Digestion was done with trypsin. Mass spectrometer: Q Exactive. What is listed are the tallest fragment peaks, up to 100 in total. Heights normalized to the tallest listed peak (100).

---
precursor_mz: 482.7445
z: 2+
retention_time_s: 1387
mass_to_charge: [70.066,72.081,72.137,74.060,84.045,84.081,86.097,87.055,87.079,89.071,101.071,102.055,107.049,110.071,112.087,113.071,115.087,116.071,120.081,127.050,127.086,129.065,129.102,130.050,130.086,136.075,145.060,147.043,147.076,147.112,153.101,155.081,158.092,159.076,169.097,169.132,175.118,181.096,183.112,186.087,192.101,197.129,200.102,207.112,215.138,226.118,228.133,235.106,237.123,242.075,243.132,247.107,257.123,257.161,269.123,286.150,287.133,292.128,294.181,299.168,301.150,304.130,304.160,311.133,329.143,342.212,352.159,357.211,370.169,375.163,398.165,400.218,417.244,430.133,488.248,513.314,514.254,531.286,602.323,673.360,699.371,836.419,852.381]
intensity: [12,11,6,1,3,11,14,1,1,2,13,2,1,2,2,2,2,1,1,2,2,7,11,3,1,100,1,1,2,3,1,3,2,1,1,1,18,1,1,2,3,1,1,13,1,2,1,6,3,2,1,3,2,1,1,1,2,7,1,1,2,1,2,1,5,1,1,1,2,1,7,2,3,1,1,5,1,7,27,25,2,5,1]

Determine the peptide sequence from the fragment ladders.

The precursor is at m/z 482.7445, its charge is 2+, and its neutral mass is 963.474 Da.

y series read C-terminus first; origin at water plus a proton (19.018):
y1 175.118: +156.100 = R
y2 304.160: +129.042 = E
y3 417.244: +113.084 = L/I
y4 531.286: +114.042 = N
y5 602.323: +71.037 = A
y6 673.360: +71.037 = A
y7 836.419: +163.059 = Y
End of the y ladder to MH+: 128.06 = a gap that could be Q, or A + G

b ions: N-terminus first, starting mass one proton (1.007):
b? 129.065: +128.058 = a gap that could be Q, or A + G
b? 292.128: +163.063 = Y

From these steps alone: [128.058 Da]YAANLER. Leu and Ile weigh the same, so both are written L.

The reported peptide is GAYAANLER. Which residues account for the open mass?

Gap 128.058 -> GA (128.059)
Peptide mass: 963.477 Da (calculated).

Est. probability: 0.99
Ions assigned:
136.075 immonium Y
602.323 y5
673.360 y6
175.118 y1
86.097 immonium L/I
101.071 a2
207.112 AY-CO internal
129.065 b2
292.128 b3
531.286 y4
235.106 AY internal
836.419 y7
417.244 y3
84.045 immonium E-H2O
304.160 y2
112.087 immonium R-NH3
186.087 AN internal
102.055 immonium E
257.123 AAN internal
400.218 y3-NH3
158.092 y1-NH3
287.133 y2-NH3
87.055 immonium N
243.132 LE internal
286.150 y2-H2O
215.138 LE-CO internal
228.133 NL internal
299.168 ANL internal